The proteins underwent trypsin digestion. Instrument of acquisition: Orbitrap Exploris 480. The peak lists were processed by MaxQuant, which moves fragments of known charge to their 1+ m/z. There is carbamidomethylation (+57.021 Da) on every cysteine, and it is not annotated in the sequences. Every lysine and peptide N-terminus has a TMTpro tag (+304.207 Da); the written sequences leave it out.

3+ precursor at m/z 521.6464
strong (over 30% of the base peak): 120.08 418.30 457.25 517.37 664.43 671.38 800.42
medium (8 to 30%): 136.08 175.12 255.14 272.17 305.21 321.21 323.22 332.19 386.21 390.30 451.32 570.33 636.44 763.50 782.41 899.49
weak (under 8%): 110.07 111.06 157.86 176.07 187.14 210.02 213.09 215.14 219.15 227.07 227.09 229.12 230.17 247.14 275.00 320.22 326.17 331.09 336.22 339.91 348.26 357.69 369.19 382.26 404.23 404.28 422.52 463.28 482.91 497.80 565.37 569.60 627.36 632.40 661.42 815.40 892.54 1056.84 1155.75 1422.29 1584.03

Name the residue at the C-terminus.
Arginine (R)

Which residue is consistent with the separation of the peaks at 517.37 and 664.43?
The residue matching the gap of 147.06 is phenylalanine (F), residue mass 147.07.

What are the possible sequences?
LVFVETIANPR
P(correct): 99%

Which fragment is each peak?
{"175.12": "y1", "272.17": "y2", "386.21": "y3", "457.25": "y4", "570.33": "y5", "671.38": "y6", "800.42": "y7", "899.49": "y8", "418.30": "b1", "517.37": "b2", "664.43": "b3", "763.50": "b4", "892.54": "b5", "255.14": "y2-NH3", "369.19": "y3-NH3", "782.41": "y7-H2O", "390.30": "a1", "636.44": "a3", "187.14": "internal TI-CO", "215.14": "internal TI", "219.15": "internal VF-CO", "229.12": "internal VE", "247.14": "internal VF", "120.08": "immonium F", "305.21": "tag ion"}

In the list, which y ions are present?
y1, y2, y3, y4, y5, y6, y7 and y8.

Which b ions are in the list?
b1, b2, b3, b4 and b5.

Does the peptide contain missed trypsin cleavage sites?
Zero.

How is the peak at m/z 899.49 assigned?
It is y8 at m/z 899.49: the last 8 residues (VETIANPR), charge 1+.